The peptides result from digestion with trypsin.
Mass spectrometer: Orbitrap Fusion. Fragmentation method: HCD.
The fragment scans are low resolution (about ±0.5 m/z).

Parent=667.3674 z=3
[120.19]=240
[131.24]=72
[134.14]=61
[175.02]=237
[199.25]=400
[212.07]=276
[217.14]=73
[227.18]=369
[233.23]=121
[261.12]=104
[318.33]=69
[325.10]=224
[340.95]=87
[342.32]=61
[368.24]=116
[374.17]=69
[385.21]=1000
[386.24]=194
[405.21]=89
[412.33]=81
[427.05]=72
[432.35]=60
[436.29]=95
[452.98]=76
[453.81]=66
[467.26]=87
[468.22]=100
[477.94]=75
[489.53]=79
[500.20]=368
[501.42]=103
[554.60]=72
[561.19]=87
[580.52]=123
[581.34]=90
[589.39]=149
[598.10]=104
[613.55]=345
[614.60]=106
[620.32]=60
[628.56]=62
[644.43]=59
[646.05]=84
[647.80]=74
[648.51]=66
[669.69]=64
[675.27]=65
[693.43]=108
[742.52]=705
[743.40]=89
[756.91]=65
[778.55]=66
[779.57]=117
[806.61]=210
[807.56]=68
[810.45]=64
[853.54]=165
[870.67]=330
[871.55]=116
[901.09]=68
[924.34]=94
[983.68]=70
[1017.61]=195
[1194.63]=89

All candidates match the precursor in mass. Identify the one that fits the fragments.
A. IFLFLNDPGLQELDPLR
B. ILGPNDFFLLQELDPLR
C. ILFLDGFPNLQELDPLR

ILFLDGFPNLQELDPLR, choice C. Matched b and y ions by option: 10 for A, 11 for B and 14 for C.

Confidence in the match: 0.99
Peak labels:
ion	m/z
y1	175.02
y3	385.21
y4	500.20
y5	613.55
y6	742.52
y7	870.67
y8	983.68
y10	1194.63
y10++	598.10
b2	227.18
b3	374.17
b7	806.61
b9	1017.61
y3-NH3	368.24
y7-NH3	853.54
a2	199.25
a7	778.55
imm F	120.19
y3 13C	386.24
y5 13C	614.60
y6 13C	743.40
b7 13C	807.56
y7 13C	871.55